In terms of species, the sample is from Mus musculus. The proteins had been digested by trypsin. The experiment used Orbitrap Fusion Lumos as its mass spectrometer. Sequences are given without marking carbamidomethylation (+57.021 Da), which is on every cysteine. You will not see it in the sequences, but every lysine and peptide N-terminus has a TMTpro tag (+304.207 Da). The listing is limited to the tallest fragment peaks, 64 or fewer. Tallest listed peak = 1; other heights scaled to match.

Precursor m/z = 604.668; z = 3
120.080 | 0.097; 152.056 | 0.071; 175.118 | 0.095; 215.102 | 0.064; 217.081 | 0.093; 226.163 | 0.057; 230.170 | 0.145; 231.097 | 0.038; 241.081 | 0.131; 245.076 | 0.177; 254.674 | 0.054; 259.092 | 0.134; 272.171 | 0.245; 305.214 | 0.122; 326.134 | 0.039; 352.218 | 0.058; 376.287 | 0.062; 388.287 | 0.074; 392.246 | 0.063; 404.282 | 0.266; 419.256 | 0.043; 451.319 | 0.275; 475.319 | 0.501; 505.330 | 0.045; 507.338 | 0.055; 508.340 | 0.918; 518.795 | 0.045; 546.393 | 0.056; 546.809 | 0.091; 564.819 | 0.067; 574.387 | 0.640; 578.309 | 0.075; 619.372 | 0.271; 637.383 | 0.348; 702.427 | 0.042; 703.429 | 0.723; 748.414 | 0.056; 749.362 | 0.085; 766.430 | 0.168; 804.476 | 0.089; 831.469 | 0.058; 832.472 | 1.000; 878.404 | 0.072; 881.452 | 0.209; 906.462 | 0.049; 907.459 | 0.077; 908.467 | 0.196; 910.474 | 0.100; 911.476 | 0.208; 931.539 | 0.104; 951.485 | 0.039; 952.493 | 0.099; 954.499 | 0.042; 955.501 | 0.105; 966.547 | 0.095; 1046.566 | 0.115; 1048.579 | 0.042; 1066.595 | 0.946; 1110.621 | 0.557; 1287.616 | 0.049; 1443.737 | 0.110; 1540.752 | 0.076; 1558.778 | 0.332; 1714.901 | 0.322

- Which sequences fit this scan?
  VAVEEVDEEGK, very high, 99%

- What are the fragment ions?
  832.472 (b5) | 508.340 (y2) | 703.429 (b4) | 574.387 (b3) | 475.319 (b2) | 637.383 (y3) | 451.319 (y1) | 619.372 (y3-H2O) | 404.282 (b1) | 881.452 (y5) | 245.076 (internal-DE) | 766.430 (y4) | 259.092 (internal-EE) | 241.081 (internal-EE-H2O) | 305.214 (intact tag) | 1046.566 (b7) | 931.539 (b6) | 217.081 (internal-DE-CO) | 804.476 (a5) | 215.102 (internal-VD) | 376.287 (a1) | 226.163 (y1++) | 546.393 (a3) | 748.414 (y4-H2O) | 254.674 (y2++) | 231.097 (internal-EE-CO)

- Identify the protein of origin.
  Prelamin-A/C (Lmna, P48678), residues 440 to 450.

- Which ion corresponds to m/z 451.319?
  m/z 451.319 is labelled y1, which refers to the last residue (K), charge 1+.

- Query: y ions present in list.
  y1, y2, y3, y4 and y5.